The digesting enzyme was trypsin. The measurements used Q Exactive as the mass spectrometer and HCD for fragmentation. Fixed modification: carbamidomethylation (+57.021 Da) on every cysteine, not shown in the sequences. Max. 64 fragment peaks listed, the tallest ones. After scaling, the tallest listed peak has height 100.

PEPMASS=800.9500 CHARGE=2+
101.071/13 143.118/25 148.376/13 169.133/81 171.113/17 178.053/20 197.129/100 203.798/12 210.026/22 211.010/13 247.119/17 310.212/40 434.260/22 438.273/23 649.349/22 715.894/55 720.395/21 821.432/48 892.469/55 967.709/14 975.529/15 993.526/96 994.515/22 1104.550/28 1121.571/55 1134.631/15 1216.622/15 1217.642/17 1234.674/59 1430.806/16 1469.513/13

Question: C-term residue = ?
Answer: Lysine, i.e. K.

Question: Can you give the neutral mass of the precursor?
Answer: Neutral mass: 1599.885 Da; formula: (m/z − 1.00728) × 2.

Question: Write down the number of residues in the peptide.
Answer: A total of 16 residues.

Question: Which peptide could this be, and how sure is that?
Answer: AVPVLQTATASQVTSK
Est. probability: 99%
Competing matches: none in contention

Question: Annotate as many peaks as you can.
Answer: 101.071 -> imm Q, 143.118 -> a2, 169.133 -> internal VP-CO, 171.113 -> b2, 197.129 -> internal VP, 310.212 -> internal PVL, 434.260 -> y4, 438.273 -> internal PVLQ, 649.349 -> y6, 715.894 -> y14++, 720.395 -> y7, 821.432 -> y8, 892.469 -> y9, 993.526 -> y10, 1104.550 -> y11-NH3, 1121.571 -> y11, 1217.642 -> y12-NH3, 1234.674 -> y12, 1430.806 -> y14